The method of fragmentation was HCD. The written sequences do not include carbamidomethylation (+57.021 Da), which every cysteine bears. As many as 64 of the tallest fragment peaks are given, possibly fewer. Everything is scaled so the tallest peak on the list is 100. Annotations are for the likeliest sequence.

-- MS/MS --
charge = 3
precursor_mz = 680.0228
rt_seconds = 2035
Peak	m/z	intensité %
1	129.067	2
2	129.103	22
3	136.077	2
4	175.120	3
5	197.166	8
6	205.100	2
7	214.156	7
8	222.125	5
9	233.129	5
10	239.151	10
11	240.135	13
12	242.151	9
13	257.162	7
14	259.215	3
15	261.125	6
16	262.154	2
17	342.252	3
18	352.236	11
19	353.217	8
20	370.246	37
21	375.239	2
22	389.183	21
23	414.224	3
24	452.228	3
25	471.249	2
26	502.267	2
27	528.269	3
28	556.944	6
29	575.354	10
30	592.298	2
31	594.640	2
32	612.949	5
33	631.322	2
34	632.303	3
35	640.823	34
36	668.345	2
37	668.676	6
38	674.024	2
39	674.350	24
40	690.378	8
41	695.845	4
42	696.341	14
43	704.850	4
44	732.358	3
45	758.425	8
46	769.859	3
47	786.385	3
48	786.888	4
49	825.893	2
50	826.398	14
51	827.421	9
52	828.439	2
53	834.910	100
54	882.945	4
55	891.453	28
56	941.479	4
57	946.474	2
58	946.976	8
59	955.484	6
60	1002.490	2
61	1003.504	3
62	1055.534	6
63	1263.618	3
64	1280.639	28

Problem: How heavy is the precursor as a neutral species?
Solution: Take the m/z, subtract 1.00728, multiply what remains by 3, and you get 2037.047 Da.

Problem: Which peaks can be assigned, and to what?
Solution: 136.077 is imm(Y); 175.120 is y1; 214.156 is int(QI-CO); 233.129 is int(PY-CO); 239.151 is b2-H2O; 240.135 is b2-NH3; 242.151 is int(QI); 257.162 is b2; 261.125 is int(PY); 262.154 is y2; 342.252 is a3; 352.236 is b3-H2O; 353.217 is b3-NH3; 370.246 is b3; 375.239 is y3; 389.183 is int(PYQ); 414.224 is y7++; 471.249 is y8++; 502.267 is int(QIPY); 528.269 is y9++; 556.944 is y14+++; 575.354 is y5; 592.298 is y10++; 594.640 is y15+++; 632.303 is y11-NH3++; 640.823 is y11++; 674.024 is precursor-H2O+++; 674.350 is precursor-NH3+++; 690.378 is y6; 695.845 is y12-H2O++; 696.341 is y12-NH3++; 704.850 is y12++; 732.358 is b12++; 758.425 is b6; 786.385 is y13++; 786.888 is y13++ M+1; 825.893 is y14-H2O++; 826.398 is y14-NH3++; 834.910 is y14++; 882.945 is y15-NH3++; 891.453 is y15++; 941.479 is y8; 946.474 is y16-H2O++; 946.976 is y16-NH3++; 955.484 is y16++; 1055.534 is y9; 1263.618 is y11-NH3; 1280.639 is y11

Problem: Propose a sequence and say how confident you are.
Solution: KQIPYQPQNNHDSLLSR (confidence 99%)